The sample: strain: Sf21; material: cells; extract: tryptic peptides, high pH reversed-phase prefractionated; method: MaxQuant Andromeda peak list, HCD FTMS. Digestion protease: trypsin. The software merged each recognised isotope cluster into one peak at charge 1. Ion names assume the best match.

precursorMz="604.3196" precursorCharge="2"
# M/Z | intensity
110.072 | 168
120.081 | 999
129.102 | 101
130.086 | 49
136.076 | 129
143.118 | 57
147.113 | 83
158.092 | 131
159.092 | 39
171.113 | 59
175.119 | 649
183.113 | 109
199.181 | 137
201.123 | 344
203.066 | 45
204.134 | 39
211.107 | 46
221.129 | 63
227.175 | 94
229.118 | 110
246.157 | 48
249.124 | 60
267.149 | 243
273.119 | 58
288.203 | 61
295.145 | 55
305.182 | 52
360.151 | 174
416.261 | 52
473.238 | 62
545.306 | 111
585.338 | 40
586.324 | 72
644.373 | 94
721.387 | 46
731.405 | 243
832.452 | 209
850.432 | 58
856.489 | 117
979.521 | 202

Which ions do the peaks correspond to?
120.08: Imm-F, 158.09: y1-NH3, 175.12: y1, 201.12: a2, 211.11: b2-H2O, 221.13: internal FT-CO, 229.12: b2, 249.12: internal FT, 288.20: y2, 416.26: y3, 545.31: y4, 644.37: y5, 731.41: y6, 832.45: y7, 979.52: y8

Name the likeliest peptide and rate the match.
EVFTSVEQLR (prob. 0.99)